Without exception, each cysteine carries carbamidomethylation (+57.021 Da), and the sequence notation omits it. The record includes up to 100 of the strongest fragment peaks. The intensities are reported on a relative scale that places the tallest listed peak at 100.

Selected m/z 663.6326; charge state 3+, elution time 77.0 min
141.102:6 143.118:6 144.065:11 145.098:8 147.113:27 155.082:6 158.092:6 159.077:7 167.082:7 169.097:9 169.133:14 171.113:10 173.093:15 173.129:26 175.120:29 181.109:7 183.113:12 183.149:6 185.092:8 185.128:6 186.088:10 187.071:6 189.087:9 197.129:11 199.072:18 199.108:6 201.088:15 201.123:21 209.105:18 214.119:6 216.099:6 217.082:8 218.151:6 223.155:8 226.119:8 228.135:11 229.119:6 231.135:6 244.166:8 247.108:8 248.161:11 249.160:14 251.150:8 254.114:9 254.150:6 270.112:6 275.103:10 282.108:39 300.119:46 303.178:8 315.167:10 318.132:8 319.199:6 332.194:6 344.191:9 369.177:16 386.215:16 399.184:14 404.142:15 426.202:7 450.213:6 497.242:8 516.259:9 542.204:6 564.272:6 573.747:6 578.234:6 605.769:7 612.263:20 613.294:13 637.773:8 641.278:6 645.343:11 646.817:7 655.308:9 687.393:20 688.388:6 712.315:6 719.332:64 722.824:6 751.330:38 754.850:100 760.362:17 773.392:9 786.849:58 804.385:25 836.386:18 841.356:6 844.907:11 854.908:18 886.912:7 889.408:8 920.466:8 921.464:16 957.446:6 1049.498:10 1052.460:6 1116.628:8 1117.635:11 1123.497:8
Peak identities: y1 +R (175.120) | y3 +GA (303.178) | y4 +M[Oxidation] (450.213) | y10²⁺ (637.773) | y12²⁺ +AV (722.824) | y13²⁺ +G (751.330) | y14²⁺ +A (786.849) | y15²⁺ +V (836.386) | y16²⁺ +T (886.912) | b2 +DT (217.082) | b3 +T (318.132) | y1-NH3 (158.092) | y4-CH4SO (386.215) | y9-H2O²⁺ (578.234) | y10-CH4SO²⁺ (605.769) | y13-CH4SO²⁺ (719.332) | y14-CH4SO²⁺ (754.850) | y15-CH4SO²⁺ (804.385) | y16-CH4SO²⁺ (854.908) | b2-H2O (199.072) | b3-H2O (300.119) | b4-H2O (399.184) | a2 (189.087) | internal-VAG (228.135)
Best match: DTTVAGAVTQ[Deamidated]CYRDM[Oxidation]GAR
Estimated probability: 0.95
Chemical formula: C79H129N25O31S2; Explained intensity: 41%; Bonds covered: 9 of 17; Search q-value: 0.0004; Protein match: Large ribosomal subunit protein eL20 (rpl-18A, O44480); Residues: 102-119; Taxon: Caenorhabditis elegans; Residues the ladder does not order: D1-T2, A7-V8, T9-D14, G16-A17

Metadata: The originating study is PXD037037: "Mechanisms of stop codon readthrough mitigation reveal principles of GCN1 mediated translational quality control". Species in the dataset: Caenorhabditis elegans and Homo sapiens. Proteolysis was carried out with trypsin. Run on Q Exactive HF, fragmented with HCD.